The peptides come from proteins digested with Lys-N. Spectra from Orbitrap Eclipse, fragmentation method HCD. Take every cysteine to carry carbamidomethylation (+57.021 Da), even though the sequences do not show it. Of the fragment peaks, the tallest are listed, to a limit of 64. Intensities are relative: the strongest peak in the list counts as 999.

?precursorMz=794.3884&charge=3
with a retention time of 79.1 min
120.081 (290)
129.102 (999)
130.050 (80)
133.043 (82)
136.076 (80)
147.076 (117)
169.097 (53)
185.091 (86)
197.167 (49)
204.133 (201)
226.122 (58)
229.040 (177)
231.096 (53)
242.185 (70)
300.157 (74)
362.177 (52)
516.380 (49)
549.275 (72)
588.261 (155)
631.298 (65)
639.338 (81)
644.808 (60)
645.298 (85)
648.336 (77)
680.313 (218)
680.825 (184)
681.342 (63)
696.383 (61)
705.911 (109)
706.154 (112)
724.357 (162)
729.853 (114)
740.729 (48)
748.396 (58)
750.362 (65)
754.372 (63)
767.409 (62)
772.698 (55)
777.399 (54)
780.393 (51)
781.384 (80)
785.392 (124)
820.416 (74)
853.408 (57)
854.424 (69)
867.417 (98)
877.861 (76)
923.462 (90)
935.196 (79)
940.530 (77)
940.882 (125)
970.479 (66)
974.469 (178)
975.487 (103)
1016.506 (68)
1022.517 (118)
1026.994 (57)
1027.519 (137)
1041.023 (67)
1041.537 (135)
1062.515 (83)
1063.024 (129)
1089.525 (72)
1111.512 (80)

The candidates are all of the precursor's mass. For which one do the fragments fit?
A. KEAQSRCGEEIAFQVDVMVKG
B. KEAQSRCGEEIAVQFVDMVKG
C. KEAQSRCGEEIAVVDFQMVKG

B

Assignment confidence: very strong
Peak annotations: 120.081 immonium F | 133.043 immonium C(cam) | 204.133 y2 | 549.275 y5 | 588.261 b10++ | 644.808 b11++ | 648.336 y6 | 680.313 b12++ | 724.357 y13-NH3++ | 729.853 b13++ | 777.399 y7-H2O | 867.417 b15++ | 923.462 y8 | 974.469 b17++ | 1022.517 y9 | 1026.994 y18++ | 1062.515 y19++ | 1063.024 y19++ isotope | 1089.525 b19++